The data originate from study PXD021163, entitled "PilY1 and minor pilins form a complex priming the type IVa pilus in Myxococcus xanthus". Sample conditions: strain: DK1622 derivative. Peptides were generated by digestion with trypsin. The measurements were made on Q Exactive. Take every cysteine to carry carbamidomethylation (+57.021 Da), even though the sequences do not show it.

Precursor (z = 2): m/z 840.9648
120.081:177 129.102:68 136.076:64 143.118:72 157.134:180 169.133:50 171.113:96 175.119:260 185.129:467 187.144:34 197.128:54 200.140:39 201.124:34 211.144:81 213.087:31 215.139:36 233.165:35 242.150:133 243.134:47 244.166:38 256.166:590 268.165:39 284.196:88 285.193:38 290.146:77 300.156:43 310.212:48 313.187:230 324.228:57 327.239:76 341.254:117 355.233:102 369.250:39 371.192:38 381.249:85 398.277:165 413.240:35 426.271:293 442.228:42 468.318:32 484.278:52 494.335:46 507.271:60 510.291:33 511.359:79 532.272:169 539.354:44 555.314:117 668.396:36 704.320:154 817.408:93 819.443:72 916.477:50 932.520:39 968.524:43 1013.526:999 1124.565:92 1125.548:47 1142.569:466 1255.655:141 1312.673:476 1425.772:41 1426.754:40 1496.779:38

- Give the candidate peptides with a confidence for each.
  LAALGIEPVLGDLEDR [0.99]

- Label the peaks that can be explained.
  1013.526 = y9; 256.166 = b3; 1312.673 = y12; 185.129 = b2; 1142.569 = y10; 426.271 = b5; 175.119 = y1; 313.187 = internal AALG; 157.134 = a2; 532.272 = y4; 398.277 = a5; 704.320 = y6; 1255.655 = y11; 242.150 = internal ALG; 341.254 = a4; 355.233 = internal ALGI; 171.113 = internal LG; 817.408 = y7; 1124.565 = y10-H2O; 284.196 = internal LGI; 511.359 = a6; 290.146 = y2; 143.118 = internal LG-CO; 507.271 = y9++; 197.128 = internal PV; 169.133 = internal PV-CO; 916.477 = y8; 310.212 = internal PVL; 1125.548 = y10-NH3; 243.134 = internal IE; 539.354 = b6; 300.156 = internal GIE; 369.250 = b4; 668.396 = b7; 215.139 = internal IE-CO; 413.240 = internal LGIE

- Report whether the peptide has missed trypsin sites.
  Missed cleavages: none.

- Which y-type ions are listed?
  y1, y2, y4, y6, y7, y8, y9, y10, y11 and y12.

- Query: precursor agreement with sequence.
  Theoretical m/z 840.9620; mass error +3.4 ppm.